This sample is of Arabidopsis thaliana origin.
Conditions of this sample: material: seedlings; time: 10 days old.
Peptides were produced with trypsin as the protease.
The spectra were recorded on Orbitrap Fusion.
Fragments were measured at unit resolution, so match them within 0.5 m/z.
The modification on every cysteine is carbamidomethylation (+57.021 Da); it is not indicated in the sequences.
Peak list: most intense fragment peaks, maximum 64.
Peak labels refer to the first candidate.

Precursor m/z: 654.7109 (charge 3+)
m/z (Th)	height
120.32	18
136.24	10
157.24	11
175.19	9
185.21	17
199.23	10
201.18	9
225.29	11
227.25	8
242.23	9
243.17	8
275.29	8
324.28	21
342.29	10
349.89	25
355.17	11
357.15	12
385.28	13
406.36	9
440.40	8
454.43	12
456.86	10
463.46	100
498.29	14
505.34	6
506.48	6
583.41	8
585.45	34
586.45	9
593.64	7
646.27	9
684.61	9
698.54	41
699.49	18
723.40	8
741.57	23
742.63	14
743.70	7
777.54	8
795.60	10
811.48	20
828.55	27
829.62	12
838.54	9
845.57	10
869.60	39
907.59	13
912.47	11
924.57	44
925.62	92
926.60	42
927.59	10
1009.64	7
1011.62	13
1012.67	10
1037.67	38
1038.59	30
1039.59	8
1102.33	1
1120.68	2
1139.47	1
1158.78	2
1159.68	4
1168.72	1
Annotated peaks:
m/z 157.24: y1-H2O
m/z 175.19: y1
m/z 385.28: y3
m/z 406.36: b7²⁺
m/z 463.46: y9²⁺
m/z 498.29: y4
m/z 583.41: b5
m/z 585.45: y5
m/z 586.45: y5 isotope
m/z 684.61: y6
m/z 741.57: y7
m/z 742.63: y7 isotope
m/z 811.48: b7
m/z 828.55: y8
m/z 829.62: y8 isotope
m/z 924.57: b8
m/z 925.62: y9
m/z 926.60: y9 isotope
m/z 1009.64: a9
m/z 1037.67: b9
m/z 1038.59: b9 isotope
Peptide call: FGLHQLDLLPSGVSLPLR
P(correct): 0.98
Calculated monoisotopic mass: 1961.1098 Da
Mass error: +0.5 ppm
Backbone bonds with an ion: 11 of 17
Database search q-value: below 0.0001